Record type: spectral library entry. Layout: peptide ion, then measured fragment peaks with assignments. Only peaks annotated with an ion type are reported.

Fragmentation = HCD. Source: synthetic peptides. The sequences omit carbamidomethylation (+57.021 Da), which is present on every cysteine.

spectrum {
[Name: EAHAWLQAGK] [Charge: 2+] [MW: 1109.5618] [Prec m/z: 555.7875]
x=110.071 I=45 ann=Imm-H | x=129.102 I=33 ann=y1-H2O |
x=130.086 I=11 ann=y1-NH3 | x=147.113 I=34 ann=y1 |
x=173.092 I=14 ann=a2 | x=186.124 I=15 ann=y2-H2O |
x=204.134 I=72 ann=y2 | x=209.103 I=33 ann=int(AH) |
x=275.171 I=79 ann=y3 | x=320.135 I=68 ann=b3-H2O |
x=338.145 I=137 ann=b3 | x=381.187 I=11 ann=a4 |
x=385.218 I=10 ann=y4-H2O | x=386.207 I=12 ann=y4-NH3 |
x=391.172 I=51 ann=b4-H2O | x=403.229 I=44 ann=y4 |
x=409.183 I=76 ann=b4 | x=455.748 I=519 ann=y8(2+) |
x=491.266 I=94 ann=y9(2+) | x=516.315 I=70 ann=y5 |
x=546.783 I=999 ann=precursor-H2O(2+) | x=577.251 I=32 ann=b5-H2O |
x=595.262 I=34 ann=b5 | x=690.340 I=22 ann=b6-H2O |
x=702.392 I=163 ann=y6 | x=708.347 I=33 ann=b6 |
x=773.430 I=194 ann=y7 | x=818.393 I=20 ann=b7-H2O |
x=836.403 I=36 ann=b7 | x=889.427 I=14 ann=b8-H2O |
x=907.440 I=26 ann=b8 | x=910.492 I=28 ann=y8 |
x=964.471 I=18 ann=b9
}
Confidence in the match: 0.99

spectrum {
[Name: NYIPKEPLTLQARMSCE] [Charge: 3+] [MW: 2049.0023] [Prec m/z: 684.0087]
x=136.076 I=117 ann=Imm-Y | x=148.061 I=161 ann=y1 |
x=215.139 I=82 ann=int(LT) | x=226.155 I=129 ann=int(PK) |
x=242.149 I=69 ann=int(LQ) | x=250.119 I=679 ann=a2 |
x=278.113 I=711 ann=b2 | x=308.091 I=179 ann=y2 |
x=355.200 I=179 ann=int(PKE) | x=373.188 I=53 ann=b3-H2O |
x=391.198 I=668 ann=b3 | x=432.180 I=61 ann=y7-H2O(2+) |
x=468.285 I=45 ann=int(IPKE) | x=497.727 I=45 ann=y8(2+) |
x=565.339 I=121 ann=int(PKEPL) | x=653.324 I=47 ann=y11(2+) |
x=666.385 I=236 ann=int(PKEPLT) | x=682.266 I=152 ann=y5 |
x=745.390 I=65 ann=b6 | x=753.300 I=397 ann=y6 |
x=762.934 I=55 ann=b13(2+) | x=821.413 I=108 ann=y14-H2O(2+) |
x=821.911 I=149 ann=y14-NH3(2+) | x=828.456 I=65 ann=b14(2+) |
x=830.414 I=999 ann=y14(2+) | x=871.975 I=122 ann=b15(2+) |
x=878.445 I=51 ann=y15-NH3(2+) | x=881.358 I=540 ann=y7 |
x=886.956 I=355 ann=y15(2+) | x=951.985 I=77 ann=b16(2+) |
x=955.530 I=115 ann=b8 | x=994.451 I=156 ann=y8 |
x=1038.573 I=69 ann=b9-H2O | x=1056.568 I=86 ann=b9 |
x=1095.494 I=133 ann=y9 | x=1305.641 I=133 ann=y11 |
x=1434.681 I=57 ann=y12
}
Confidence in the match: 0.99